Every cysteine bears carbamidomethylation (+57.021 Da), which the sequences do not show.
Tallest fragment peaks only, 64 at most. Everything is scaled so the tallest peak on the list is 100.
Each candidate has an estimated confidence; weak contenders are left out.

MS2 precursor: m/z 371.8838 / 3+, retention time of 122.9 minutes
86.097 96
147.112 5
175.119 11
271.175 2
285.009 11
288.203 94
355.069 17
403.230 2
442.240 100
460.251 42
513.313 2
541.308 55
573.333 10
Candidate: RLGDVLGDIR, 99%
Theoretical neutral mass: 1112.6302 Da | Explained intensity: 93% | Backbone bonds with an ion: 6 of 9 | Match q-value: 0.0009 | Protein: Acetyltransferase component of pyruvate dehydrogenase complex (aceF, Q88QZ6) | Location: 533-542 | Species: Pseudomonas putida | Precursor neutral mass: 1112.630 Da | Residues whose order the peaks leave open: R1-D4
Peak annotations:
86.097 96 Imm-L/I
147.112 5 unknown
175.119 11 y(1)+
271.175 2 y(2)-NH3+
285.009 11 unknown
288.203 94 y(2)+
355.069 17 unknown
403.230 2 y(3)+
442.240 100 b(4)+
460.251 42 y(4)+
513.313 2 a(5)+
541.308 55 b(5)+
573.333 10 y(5)+

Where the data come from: Taxon: Pseudomonas putida KT2440. Experimental condition: strain: PaW85 (KT2440 isogenic); material: whole cells; genotype: wild type; medium: M9 glucose + casamino acids; time: mid-log phase. Protein cleavage by trypsin. The instrument in this experiment was LTQ Orbitrap XL.